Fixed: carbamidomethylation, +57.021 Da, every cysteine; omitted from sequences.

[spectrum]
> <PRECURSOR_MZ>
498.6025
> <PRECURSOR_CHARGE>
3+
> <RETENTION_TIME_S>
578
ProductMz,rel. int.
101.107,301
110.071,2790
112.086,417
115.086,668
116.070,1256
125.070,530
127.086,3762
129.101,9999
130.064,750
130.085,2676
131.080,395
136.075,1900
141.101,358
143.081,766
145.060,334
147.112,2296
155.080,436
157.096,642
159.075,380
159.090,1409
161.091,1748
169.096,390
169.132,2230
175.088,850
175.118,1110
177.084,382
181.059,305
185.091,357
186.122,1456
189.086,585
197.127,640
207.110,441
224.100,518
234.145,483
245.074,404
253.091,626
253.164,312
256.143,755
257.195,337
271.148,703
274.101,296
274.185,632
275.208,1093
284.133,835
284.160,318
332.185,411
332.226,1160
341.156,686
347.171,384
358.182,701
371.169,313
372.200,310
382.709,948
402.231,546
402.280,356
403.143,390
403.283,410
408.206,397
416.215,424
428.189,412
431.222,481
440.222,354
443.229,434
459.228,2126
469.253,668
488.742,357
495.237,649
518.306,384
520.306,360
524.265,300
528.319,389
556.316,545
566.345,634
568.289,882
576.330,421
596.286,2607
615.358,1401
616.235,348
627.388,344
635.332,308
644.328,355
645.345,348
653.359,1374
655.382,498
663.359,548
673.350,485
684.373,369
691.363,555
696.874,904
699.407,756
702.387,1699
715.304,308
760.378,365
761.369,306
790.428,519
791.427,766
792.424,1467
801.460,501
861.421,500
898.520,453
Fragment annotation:
ion	m/z
y1	147.112
y2	275.208
y3	332.226
y4	518.306
y5	615.358
y6	702.387
y7	801.460
y8	898.520
y12 2+	653.359
y13 2+	696.874
b2	189.086
b5	459.228
b6	596.286
b7 2+	347.171
b9 2+	440.222
b10 2+	488.742
y1-H2O	129.101
y1-NH3	130.085
y2-H2O	257.195
y6-H2O	684.373
b9-H2O	861.421
b9-H2O 2+	431.222
a2	161.091
a6	568.289
internal GGR	271.148
internal PVS	284.160
internal PWG	341.156
internal SGGR	358.182
internal SPW	371.169
internal WGK	372.200
internal GGRH	408.206
internal SPWG	428.189
internal PWGK	469.253
K immonium	101.107
H immonium	110.071
R-NH3 immonium	112.086
W immonium	159.090
Call: TSGGRHPVSPWGKK (prob. 99%)
Modified residues: none
Share of listed intensity explained: 52%
Protein: Large ribosomal subunit protein uL2 (rplB, Q9L0D7)
Organism: Streptomyces coelicolor
Measured neutral mass: 1492.786 Da
Residues whose order the peaks leave open: G3-R5

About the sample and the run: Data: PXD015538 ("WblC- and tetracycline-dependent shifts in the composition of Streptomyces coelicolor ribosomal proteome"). Taxon: Streptomyces coelicolor A3(2). Conditions of this sample: strain: A3(2); material: 70S ribosome fraction; genotype: wild type; treatment: untreated. The digest was prepared with trypsin. MS/MS on Q Exactive, fragmentation by HCD.